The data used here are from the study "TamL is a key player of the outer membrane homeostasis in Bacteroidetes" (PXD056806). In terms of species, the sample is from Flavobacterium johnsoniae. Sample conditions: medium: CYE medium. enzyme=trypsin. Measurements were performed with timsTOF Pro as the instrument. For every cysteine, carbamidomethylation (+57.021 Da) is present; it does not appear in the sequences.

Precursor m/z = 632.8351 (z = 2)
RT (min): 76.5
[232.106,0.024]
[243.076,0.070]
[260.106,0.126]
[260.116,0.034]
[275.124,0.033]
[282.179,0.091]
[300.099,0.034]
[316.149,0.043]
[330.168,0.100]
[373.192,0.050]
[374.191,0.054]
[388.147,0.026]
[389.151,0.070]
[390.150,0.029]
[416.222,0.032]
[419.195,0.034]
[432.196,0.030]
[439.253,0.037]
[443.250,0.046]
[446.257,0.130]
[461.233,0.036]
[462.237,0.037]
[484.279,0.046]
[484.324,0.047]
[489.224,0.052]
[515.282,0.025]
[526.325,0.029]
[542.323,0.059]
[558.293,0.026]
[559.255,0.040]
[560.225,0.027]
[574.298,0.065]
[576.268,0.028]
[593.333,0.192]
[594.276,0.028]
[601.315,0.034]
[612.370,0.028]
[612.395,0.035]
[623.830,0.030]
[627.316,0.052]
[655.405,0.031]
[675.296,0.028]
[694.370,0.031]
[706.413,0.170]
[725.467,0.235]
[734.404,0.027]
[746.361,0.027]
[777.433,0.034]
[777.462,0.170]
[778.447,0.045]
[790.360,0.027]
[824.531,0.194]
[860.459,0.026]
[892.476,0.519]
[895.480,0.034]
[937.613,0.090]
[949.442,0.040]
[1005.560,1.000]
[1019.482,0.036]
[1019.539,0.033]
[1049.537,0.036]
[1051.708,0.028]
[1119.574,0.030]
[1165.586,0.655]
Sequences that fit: {"VCLDAIFEAVK": 0.99}
Modifications: only the fixed ones; Monoisotopic mass: 1263.6533 Da; Bond coverage: 8 of 10; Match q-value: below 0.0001; Order not fixed by the main ion series: E8-A9, V10-K11
Labelled peaks:
b2	260.106
b3	373.192
int CLD	389.151
y4	446.257
b5	559.255
y10-H2O(2+)	574.298
y5	593.333
parent-H2O(2+)	623.830
y6	706.413
y7	777.462
y8	892.476
y9	1005.560
b9	1019.482
y10	1165.586